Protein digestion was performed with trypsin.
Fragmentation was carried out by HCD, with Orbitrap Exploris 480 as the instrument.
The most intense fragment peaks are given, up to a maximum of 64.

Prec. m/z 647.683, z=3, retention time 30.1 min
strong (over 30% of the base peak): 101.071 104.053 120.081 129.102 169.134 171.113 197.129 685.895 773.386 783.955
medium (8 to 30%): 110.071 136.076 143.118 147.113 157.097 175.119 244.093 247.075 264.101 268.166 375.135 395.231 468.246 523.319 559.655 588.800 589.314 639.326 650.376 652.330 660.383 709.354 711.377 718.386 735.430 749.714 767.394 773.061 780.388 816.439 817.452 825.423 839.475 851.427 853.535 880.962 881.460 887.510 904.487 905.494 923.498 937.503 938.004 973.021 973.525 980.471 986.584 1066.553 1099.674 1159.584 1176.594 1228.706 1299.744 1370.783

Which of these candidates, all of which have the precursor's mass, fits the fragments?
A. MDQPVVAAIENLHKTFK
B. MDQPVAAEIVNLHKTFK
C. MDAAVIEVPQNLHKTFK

(B)
How many b and y ions match? 12 for A, 17 for B and 7 for C.

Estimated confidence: secure, 99%
Fragment annotation: 147.113 [y1], 395.231 [y3], 523.319 [y4], 660.383 [y5], 887.510 [y7], 986.584 [y8], 1099.674 [y9], 1228.706 [y10], 1299.744 [y11], 650.376 [y11^2], 1370.783 [y12], 685.895 [y12^2], 735.430 [y13^2], 783.955 [y14^2], 905.494 [y16^2], 247.075 [b2], 375.135 [b3], 129.102 [y1-H2O], 839.475 [y15-NH3^2], 268.166 [internal-PVA], 468.246 [internal-PVAAE], 101.071 [Imm-Q], 104.053 [Imm-M], 110.071 [Imm-H], 120.081 [Imm-F]
Looks chimeric with: GVGKPLENAGFAGITPVEAAGPGHWR (4+), giving 157.097 [b2], 175.119 [y1], 652.330 [y5], 709.354 [y6], 780.388 [y7], 851.427 [y8], 923.498 [b10], 980.471 [y9], 1176.594 [y11]